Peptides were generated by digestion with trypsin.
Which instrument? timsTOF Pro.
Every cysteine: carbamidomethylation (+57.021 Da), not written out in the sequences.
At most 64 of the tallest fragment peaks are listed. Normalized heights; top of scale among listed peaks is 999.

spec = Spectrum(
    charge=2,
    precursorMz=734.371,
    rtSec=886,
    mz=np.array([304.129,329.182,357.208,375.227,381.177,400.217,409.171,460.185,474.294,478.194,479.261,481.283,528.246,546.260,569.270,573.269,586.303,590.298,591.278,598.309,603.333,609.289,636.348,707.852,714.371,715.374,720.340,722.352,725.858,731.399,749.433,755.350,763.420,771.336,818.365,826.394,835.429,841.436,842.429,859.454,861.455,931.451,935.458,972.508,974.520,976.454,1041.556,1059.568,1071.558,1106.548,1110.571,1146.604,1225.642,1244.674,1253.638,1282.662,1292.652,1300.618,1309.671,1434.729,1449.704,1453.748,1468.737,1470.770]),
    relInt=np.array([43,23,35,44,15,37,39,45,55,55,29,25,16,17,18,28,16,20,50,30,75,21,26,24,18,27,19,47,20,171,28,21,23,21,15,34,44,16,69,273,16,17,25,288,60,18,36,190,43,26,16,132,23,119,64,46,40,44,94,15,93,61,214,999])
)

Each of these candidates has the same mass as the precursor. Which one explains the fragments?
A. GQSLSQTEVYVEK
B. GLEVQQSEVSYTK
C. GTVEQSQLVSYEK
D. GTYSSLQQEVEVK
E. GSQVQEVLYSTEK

D; GTYSSLQQEVEVK.

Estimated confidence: 0.99
Fragment assignments: 304.129 is b3-H2O | 329.182 is internal SLQ | 357.208 is y3-H2O | 375.227 is y3 | 381.177 is a4 | 409.171 is b4 | 474.294 is y4 | 478.194 is b5-H2O | 586.303 is y5-NH3 | 591.278 is b6-H2O | 603.333 is y5 | 609.289 is b6 | 714.371 is y6-NH3 | 725.858 is precursor-NH3²⁺ | 731.399 is y6 | 841.436 is y7-H2O | 842.429 is y7-NH3 | 859.454 is y7 | 976.454 is b9-H2O | 1041.556 is y9-H2O | 1059.568 is y9 | 1146.604 is y10 | 1292.652 is y11-NH3 | 1309.671 is y11